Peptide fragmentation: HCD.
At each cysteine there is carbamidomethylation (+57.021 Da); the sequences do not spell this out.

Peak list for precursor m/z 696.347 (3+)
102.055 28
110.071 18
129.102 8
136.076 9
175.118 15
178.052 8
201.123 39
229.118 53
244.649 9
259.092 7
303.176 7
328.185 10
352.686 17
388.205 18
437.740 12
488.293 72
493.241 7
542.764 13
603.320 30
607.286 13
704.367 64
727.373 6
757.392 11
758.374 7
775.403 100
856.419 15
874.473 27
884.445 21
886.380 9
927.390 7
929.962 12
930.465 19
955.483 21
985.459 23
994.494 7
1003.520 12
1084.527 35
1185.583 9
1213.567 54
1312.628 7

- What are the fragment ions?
  - y1, 175.118
- y2, 303.176
- y4, 488.293
- y4++, 244.649
- y5, 603.320
- y6, 704.367
- y6++, 352.686
- y7, 775.403
- y7++, 388.205
- y8, 874.473
- y8++, 437.740
- y9, 1003.520
- y17++, 929.962
- y18++, 994.494
- b2, 229.118
- b3, 328.185
- b8, 884.445
- b9, 955.483
- b10, 1084.527
- b10++, 542.764
- b11, 1213.567
- b11++, 607.286
- b12, 1312.628
- y7-H2O, 757.392
- y7-NH3, 758.374
- y11-H2O, 1185.583
- a2, 201.123
- int. EE, 259.092
- imm. E, 102.055
- y17++ isotope, 930.465

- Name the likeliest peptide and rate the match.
  VEVVRDGEAEEVATN[+0.9840]GKQR
Probability: 99%